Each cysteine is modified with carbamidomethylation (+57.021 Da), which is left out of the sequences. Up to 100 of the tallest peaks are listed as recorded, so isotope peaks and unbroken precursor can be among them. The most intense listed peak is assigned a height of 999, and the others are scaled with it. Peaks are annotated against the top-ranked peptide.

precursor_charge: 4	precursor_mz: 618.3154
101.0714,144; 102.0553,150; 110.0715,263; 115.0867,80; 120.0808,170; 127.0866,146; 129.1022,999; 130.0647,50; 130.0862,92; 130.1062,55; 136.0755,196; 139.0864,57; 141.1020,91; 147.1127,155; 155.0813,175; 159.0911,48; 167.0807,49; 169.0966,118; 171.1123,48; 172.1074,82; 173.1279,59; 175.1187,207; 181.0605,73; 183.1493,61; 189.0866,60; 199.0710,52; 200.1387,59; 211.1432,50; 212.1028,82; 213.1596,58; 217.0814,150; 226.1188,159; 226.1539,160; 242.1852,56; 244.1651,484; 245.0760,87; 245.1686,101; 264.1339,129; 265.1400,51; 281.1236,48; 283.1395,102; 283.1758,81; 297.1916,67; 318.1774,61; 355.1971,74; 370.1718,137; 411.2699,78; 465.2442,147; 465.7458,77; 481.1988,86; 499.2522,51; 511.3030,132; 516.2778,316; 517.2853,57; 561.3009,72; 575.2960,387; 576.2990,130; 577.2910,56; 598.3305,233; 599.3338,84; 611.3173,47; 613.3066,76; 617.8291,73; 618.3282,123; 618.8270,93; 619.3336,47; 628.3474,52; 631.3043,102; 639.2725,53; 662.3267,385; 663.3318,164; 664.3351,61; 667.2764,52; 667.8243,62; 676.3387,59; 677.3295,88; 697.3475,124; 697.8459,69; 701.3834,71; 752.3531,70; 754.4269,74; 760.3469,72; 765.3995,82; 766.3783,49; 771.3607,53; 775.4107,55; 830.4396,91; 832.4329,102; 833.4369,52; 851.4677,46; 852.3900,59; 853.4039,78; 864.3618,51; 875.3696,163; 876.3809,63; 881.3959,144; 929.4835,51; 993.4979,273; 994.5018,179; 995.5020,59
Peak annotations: y_1+ +K (147.1127); y_2+ +P (244.1651); y_5+ +QQQ (628.3474); y_6+ +H (765.3995); y_10++ (613.3066); y_12++ +PA (697.3475); y_12+++ (465.2442); b_2+ +[-17.0265]-QS (199.0710); b_5+ +GPQ (481.1988); b_6+ +W (667.2764); b_8+ +KG (852.3900); y_1-H2O+ (129.1022); y_1-NH3+ (130.0862); y_2-H2O+ (226.1539); y_3-NH3+ (355.1971); y_5-NH3+ (611.3173); b_2-H2O+ (181.0605); int(GPQ) (283.1395); int(KGP) (283.1758); int(KPA) (297.1916); int(SGPQ) (370.1718); int(KGPK) (411.2699); int(PKPAFG) (598.3305); imm(Q) (101.0714); imm(H) (110.0715); imm(F) (120.0808); imm(W) (159.0911); y_1-H2O+ M+1 (130.1062); y_2+ M+1 (245.1686); int(PKPAFG) M+1 (599.3338); y_12++ M+1 (697.8459)
Peptide matches:
#1 [-17.0265]-QSGPQWKGPKPAFGQQHQQQPK | fairly high
Modifications: cyclisation to pyroglutamate on the N-terminus
Molecular formula: C111H164N34O31
Monoisotopic mass: 2469.2302 Da
Error: +0.9 ppm
Bond coverage: 10 of 21
Protein: YLP motif-containing protein 1 (YLPM1, P49750)

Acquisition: The sample was taken from Homo sapiens. The sample: material: peripheral blood mononuclear cells; treatment: inflammatory stimulation plus dexamethasone; extract: nuclear proteins; method: Q Exactive LC-MS/MS. Proteins were cut into peptides with trypsin. Spectra were acquired by HCD fragmentation.